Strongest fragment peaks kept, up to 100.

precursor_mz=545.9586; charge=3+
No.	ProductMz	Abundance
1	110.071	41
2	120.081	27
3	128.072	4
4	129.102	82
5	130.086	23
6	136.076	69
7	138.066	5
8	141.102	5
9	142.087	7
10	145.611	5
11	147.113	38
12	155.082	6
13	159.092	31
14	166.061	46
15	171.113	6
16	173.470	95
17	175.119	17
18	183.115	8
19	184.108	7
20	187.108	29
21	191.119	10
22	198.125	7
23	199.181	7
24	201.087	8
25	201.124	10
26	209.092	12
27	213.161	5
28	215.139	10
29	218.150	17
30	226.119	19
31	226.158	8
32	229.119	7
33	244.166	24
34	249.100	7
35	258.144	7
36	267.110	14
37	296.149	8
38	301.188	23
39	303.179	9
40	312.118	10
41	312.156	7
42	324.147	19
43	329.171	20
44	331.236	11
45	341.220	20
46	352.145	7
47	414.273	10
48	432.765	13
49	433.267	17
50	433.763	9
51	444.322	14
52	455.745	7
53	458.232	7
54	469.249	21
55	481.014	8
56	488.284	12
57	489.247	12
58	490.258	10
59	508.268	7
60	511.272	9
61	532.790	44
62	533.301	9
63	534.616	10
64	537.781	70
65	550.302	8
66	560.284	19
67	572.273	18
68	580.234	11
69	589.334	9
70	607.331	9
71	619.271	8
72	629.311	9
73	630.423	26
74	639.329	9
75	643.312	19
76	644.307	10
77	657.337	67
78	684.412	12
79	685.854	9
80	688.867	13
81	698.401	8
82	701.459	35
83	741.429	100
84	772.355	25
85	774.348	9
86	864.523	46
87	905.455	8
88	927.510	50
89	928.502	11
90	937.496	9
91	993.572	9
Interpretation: NKEEAAEYAK(+58.01)LLAK (prob. 0.75) or another sequence or form (prob. 0.25)
Annotation:
y1: 147.11
y2: 218.15
y3: 331.24
y4: 444.32
y5: 630.42
y6: 701.46
y7: 864.52
y7++: 432.77
y8: 993.57
b5: 572.27
b6: 643.31
b7: 772.36
y1-H2O: 129.10
y1-NH3: 130.09
y2-NH3: 201.12
y8-H2O++: 488.28
y12-NH3++: 688.87
b2-NH3: 226.12
b11-H2O++: 644.31
imm Y: 136.08

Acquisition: The sample analysed here came from Homo sapiens. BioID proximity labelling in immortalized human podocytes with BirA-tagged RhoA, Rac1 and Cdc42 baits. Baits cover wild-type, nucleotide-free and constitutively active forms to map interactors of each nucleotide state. Conditions of this sample: material: immortalized podocytes, streptavidin pulldown; treatment: BioID bait Cdc42; genotype: wild type. Proteolysis: trypsin. The instrument used was Orbitrap Fusion.